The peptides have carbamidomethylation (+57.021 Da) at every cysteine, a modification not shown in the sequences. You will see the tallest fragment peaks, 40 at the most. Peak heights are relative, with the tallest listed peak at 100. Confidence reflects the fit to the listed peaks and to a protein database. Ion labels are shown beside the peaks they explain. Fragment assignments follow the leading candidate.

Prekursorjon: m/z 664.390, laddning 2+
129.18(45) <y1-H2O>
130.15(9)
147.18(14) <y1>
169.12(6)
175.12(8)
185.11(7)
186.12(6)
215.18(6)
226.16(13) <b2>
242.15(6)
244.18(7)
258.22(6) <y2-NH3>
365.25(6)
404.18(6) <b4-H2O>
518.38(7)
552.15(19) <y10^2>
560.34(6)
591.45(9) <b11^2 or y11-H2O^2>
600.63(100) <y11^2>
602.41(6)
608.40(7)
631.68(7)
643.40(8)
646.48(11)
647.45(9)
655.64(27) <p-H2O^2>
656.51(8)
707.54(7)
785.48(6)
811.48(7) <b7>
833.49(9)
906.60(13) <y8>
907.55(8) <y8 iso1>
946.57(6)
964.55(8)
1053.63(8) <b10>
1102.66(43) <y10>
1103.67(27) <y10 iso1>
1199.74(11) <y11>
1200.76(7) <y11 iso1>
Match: KPPVFELQGGKK [high, 99%]
Monoisotopic mass: 1326.7660 Da
Cleavages seen: 6 of 11
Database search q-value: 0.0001
From protein: Adenylyl cyclase-associated protein (A0A913XY35)
Residues: 280-291
Species: Exaiptasia diaphana
Observed mass: 1326.765 Da
Residues the ladder does not order: P3-V4, F5-L7, Q8-G10

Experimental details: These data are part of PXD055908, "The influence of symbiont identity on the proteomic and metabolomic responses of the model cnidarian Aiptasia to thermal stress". Organism(s): Exaiptasia diaphana. Experimental condition: material: host tissue fraction (symbionts removed). Enzyme used for proteolysis: trypsin. Precursors were fragmented using HCD; instrument: Orbitrap Fusion Lumos. Expect fragment mass errors of up to 0.5 m/z.